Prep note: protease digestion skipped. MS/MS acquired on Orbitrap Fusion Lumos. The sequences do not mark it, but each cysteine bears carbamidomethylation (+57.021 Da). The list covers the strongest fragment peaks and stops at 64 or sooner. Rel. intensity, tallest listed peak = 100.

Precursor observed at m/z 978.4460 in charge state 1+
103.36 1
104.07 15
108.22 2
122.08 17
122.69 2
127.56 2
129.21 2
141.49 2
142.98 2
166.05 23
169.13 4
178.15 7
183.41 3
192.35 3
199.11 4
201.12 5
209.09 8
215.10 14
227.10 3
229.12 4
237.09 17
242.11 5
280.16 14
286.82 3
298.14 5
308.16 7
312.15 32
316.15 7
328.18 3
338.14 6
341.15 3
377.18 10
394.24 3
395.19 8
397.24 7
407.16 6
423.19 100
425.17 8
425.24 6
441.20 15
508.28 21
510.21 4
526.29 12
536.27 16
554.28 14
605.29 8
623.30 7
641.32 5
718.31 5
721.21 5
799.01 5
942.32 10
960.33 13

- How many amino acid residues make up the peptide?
  Peptide length = 9 residues.

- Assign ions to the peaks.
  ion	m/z
y1	166.05
a2	199.11
internal IS	201.12
internal VD	215.10
b2	227.10
internal DI	229.12
y2	237.09
internal DIS-H2O	298.14
internal PVD	312.15
internal DIS	316.15
internal VDI	328.18
y3	338.14
y4-H2O	407.16
b4-H2O	423.19
y4	425.17
internal PVDI	425.24
b4	441.20
a5	526.29
b5-H2O	536.27
b5	554.28
b6-H2O	623.30
b6	641.32

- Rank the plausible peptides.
  1) EPVDISTAM[Oxidation] - 99%

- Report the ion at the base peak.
  m/z 423.19 corresponds to b4-H2O, i.e. the first 4 residues (EPVD), charge 1+ after loss of water.

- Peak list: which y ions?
  y1, y2, y3 and y4.